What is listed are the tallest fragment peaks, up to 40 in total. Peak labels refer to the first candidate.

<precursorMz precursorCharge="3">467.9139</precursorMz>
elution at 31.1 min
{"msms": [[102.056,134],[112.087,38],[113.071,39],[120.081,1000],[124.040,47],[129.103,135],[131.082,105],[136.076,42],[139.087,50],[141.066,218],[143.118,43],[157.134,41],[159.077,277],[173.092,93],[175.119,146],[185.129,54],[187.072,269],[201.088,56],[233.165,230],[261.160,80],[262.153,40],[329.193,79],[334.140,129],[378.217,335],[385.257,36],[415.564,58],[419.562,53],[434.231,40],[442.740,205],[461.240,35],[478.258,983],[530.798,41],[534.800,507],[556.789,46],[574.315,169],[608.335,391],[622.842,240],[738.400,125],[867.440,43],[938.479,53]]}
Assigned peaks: imm E at 102.06, imm R-NH3 at 112.09, imm F at 120.08, int(LA-CO) at 157.13, a2 at 159.08, int(AE-CO) at 173.09, y1 at 175.12, int(LA) at 185.13, b2 at 187.07, int(AE) at 201.09, int(FL-CO) at 233.17, int(FL) at 261.16, y3 at 329.19, b3 at 334.14, y8^2 at 378.22, y9^2 at 442.74, int(EFLA) at 461.24, y10^2 at 478.26, y11^2 at 534.80, y12^2 at 608.34, y8-NH3 at 738.40, y9-NH3 at 867.44, y10-NH3 at 938.48
Likeliest peptide: GEFLAEGGGVRGPR
Probability: 99%
PTMs: none; Calculated mass: 1400.7161 Da; Error: +2.7 ppm; Share of listed intensity explained: 79%; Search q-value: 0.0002; Neutral mass: 1400.720 Da; Residues whose order the peaks leave open: G1-E2, G7-R11, G12-P13

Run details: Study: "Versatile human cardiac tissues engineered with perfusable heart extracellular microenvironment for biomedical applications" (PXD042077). Species: Sus scrofa domesticus. Experimental condition: material: decellularized heart extracellular matrix hydrogel. The peptides come from proteins digested with trypsin. Fragmentation by HCD; spectra measured on Q Exactive HF.